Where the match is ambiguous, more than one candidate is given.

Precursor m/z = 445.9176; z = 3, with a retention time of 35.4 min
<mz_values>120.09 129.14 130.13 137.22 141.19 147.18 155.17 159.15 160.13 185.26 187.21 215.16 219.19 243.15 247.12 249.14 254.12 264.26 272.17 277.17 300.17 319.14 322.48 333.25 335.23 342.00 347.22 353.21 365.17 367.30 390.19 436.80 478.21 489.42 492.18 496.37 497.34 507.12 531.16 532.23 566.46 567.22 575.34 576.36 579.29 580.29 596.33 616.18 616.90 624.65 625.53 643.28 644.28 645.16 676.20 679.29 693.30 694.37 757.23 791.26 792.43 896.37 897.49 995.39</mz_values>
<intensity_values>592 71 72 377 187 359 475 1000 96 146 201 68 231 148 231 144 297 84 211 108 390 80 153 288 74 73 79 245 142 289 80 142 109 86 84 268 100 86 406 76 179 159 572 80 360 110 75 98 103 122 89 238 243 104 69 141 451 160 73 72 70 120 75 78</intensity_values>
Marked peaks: 120.09 -> imm(F) | 137.22 -> y1-H2O+ | 155.17 -> y1+ | 159.15 -> a2+ | 187.21 -> b2+ | 254.12 -> y2+ | 322.48 -> y5++ | 335.23 -> b3-H2O+ | 347.22 -> b6++ | 353.21 -> b3+ | 367.30 -> y3+ | 478.21 -> y4-H2O+ | 492.18 -> y8++ | 496.37 -> y4+ | 497.34 -> y4+ 13C | 566.46 -> y9-H2O++ | 575.34 -> y9++ | 579.29 -> b5+ | 580.29 -> b5+ 13C | 643.28 -> y5+ | 693.30 -> b6+ | 694.37 -> b6+ 13C | 757.23 -> y6+
Possible peptides:
* SVR[Label:13C(6)15N(4)]PENFELVK[Label:13C(6)15N(2)] - 99%
Elemental formula: C47[13C]12H96N10[15N]6O18; Monoisotopic mass: 1334.7313 Da; Mass error: -0.3 ppm; Bond coverage: 8 of 10; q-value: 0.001; Taxon: Sus scrofa; Observed mass: 1334.731 Da; Order not fixed by the main ion series: S1-V2, P4-E5

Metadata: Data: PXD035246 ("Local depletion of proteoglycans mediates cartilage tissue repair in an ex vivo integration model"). The sample was obtained from Sus scrofa domesticus. Sample details: material: articular cartilage explant; medium: SILAC DMEM with 10% dialyzed FBS, heavy arginine and lysine. Cleaved with trypsin. The instrument was Orbitrap Fusion Lumos, and the fragmentation method was HCD. Low-resolution MS/MS; allow 0.5 m/z on fragment masses.